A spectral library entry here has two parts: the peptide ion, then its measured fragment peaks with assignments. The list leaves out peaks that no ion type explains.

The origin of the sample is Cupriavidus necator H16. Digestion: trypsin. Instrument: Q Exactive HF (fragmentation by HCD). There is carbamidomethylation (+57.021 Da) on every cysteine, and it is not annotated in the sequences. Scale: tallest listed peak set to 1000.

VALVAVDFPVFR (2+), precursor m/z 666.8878
950.510  1000 "y8"
284.197  844 "b3"
171.113  634 "b2"
879.473  454 "y7"
780.404  443 "y6"
1049.579  356 "y9"
355.234  224 "ALVA internal"
185.165  207 "LV-CO internal"
518.309  203 "y4"
143.118  182 "a2"
355.271  141 "a4"
454.303  127 "b5"
213.160  122 "LV internal"
383.265  113 "b4"
120.081  105 "imm F"
175.119  86 "y1"
270.181  80 "VAV internal"
1162.664  74 "y10"
185.129  66 "AL internal"
501.282  49 "y4-NH3"
426.308  48 "a5"
322.188  31 "y2"
286.140  28 "AVD internal"
157.134  24 "AL-CO internal"
197.129  20 "PV internal"
ID confidence: 99%

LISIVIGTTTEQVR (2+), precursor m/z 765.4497
891.453  1000 "y8"
1004.538  798 "y9"
1103.606  456 "y10"
296.197  362 "b3-H2O"
199.181  353 "a2"
314.207  278 "b3"
227.175  271 "b2"
1303.722  258 "y12"
409.281  242 "b4-H2O"
413.276  223 "ISIV internal"
300.192  219 "SIV internal"
834.432  192 "y7"
201.124  173 "IS internal"
526.360  138 "b5"
508.350  127 "b5-H2O"
733.384  114 "y6"
427.291  107 "b4"
213.160  98 "IV internal"
173.129  94 "IS-CO internal"
175.119  89 "y1"
632.337  77 "y5"
873.443  66 "y8-H2O"
498.365  65 "a5"
399.297  65 "a4"
1216.690  62 "y11"
326.244  59 "IVI internal"
185.165  56 "IV-CO internal"
402.246  51 "y3"
986.527  51 "y9-H2O"
531.289  42 "y4"
282.181  40 "SIV-H2O internal"
1085.597  32 "y10-H2O"
ID confidence: 99%

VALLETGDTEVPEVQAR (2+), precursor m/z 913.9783
699.378  1000 "y6"
1301.633  567 "y12"
284.197  485 "b3"
1200.585  474 "y11"
1430.676  366 "y13"
798.446  253 "y7"
1028.537  248 "y9"
171.113  212 "b2"
927.489  169 "y8"
1143.563  149 "y10"
1543.760  104 "y14"
374.215  100 "y3"
1412.665  94 "y13-H2O"
397.281  90 "b4"
427.255  81 "ALLE internal"
473.283  79 "y4"
243.134  77 "LE internal"
369.286  73 "a4"
227.175  69 "LL internal"
199.181  62 "LL-CO internal"
526.324  61 "b5"
246.156  60 "y2"
175.119  52 "y1"
298.212  47 "ALL internal"
1283.623  46 "y12-H2O"
609.360  42 "b6-H2O"
356.219  41 "LLE internal"
498.328  40 "a5"
143.118  39 "a2"
1011.500  39 "b10-H2O"
185.128  30 "AL internal"
627.371  29 "b6"
900.469  27 "b9"
ID confidence: 99%

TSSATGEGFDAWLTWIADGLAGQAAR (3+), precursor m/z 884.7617
929.480  1000 "y10"
502.273  523 "y5"
743.415  490 "y8"
573.310  472 "y6"
858.443  465 "y9"
1042.564  392 "y11"
1406.622  210 "b14-H2O"
1228.643  161 "y12"
1329.691  145 "y13"
1024.424  123 "b11"
1210.500  117 "b12"
686.394  110 "y7"
288.134  106 "TW internal"
272.176  93 "WL-CO internal"
1424.624  92 "b14"
317.193  91 "y3"
1006.408  79 "b11-H2O"
246.156  74 "y2"
1192.489  69 "b12-H2O"
329.146  64 "b4-H2O"
445.252  63 "y4"
1323.588  61 "b13"
258.109  60 "b3-H2O"
401.218  54 "WLT internal"
430.193  52 "b5-H2O"
300.171  51 "WL internal"
616.258  51 "b7-H2O"
260.139  48 "TW-CO internal"
634.268  47 "b7"
1305.574  43 "b13-H2O"
383.208  43 "WLT-H2O internal"
912.461  40 "y10-NH3"
953.383  40 "b10"
ID confidence: 99%